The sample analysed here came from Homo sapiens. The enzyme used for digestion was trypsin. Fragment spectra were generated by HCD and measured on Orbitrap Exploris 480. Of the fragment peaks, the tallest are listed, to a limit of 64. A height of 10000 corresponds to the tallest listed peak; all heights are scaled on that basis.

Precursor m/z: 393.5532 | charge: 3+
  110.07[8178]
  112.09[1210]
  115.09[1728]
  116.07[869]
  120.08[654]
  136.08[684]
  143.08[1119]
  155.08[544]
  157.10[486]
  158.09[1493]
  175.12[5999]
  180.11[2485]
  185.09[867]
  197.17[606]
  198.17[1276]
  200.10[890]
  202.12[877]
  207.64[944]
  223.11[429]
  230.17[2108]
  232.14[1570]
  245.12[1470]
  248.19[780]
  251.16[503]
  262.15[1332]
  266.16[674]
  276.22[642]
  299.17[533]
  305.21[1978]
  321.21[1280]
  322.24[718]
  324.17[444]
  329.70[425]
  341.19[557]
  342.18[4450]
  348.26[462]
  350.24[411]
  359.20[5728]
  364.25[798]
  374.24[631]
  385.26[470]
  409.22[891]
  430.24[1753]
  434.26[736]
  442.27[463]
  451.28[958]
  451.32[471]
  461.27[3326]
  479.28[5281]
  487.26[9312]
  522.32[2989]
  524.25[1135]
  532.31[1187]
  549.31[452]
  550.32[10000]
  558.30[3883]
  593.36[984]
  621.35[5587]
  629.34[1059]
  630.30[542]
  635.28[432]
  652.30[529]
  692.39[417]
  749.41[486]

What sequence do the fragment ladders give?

Converting the precursor at m/z 393.5532 (3+) to neutral mass gives 1177.638 Da.

With water plus a proton (19.018) as the starting point, the y ladder from the C-terminus reads:
y1 175.12: +156.10 = R
y2 262.15: +87.03 = S
y3 359.20: +97.05 = P
y4 430.24: +71.04 = A
y5 487.26: +57.02 = G
y6 558.30: +71.04 = A
y7 629.34: +71.04 = A
What is left from the last y ion to MH+: 549.31 = maybe M + N, after taking off the terminal +304.21; order not shown

Beginning at a proton (1.007), read the b ions from the N-terminus:
b2 479.28: +478.27 = a mass that would fit S + S, after taking off the terminal +304.21
b3 550.32: +71.04 = A
b4 621.35: +71.03 = A
b5 692.39: +71.04 = A
b6 749.41: +57.02 = G

Combined: [478.27 Da]AAAGAPSR. These steps give only the mass of each gap.

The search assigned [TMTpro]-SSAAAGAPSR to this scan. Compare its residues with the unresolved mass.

The gap of 478.27 is [TMTpro]-SS, calculated 478.271.
The whole peptide comes to 1177.638 Da, against 1177.638 measured.

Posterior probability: 99%
Identified fragments:
* 175.12 = y1
* 262.15 = y2
* 359.20 = y3
* 180.11 = y3^2+
* 430.24 = y4
* 487.26 = y5
* 558.30 = y6
* 629.34 = y7
* 479.28 = b2
* 550.32 = b3
* 621.35 = b4
* 692.39 = b5
* 749.41 = b6
* 158.09 = y1-17
* 245.12 = y2-17
* 341.19 = y3-18
* 342.18 = y3-17
* 461.27 = b2-18
* 532.31 = b3-18
* 364.25 = a1
* 451.28 = a2
* 522.32 = a3
* 593.36 = a4
* 115.09 = int(AA-28)
* 143.08 = int(AA)
* 157.10 = int(PS-28)
* 185.09 = int(PS)
* 200.10 = int(AAG)
* 112.09 = immonium R-17
* 305.21 = cleaved tag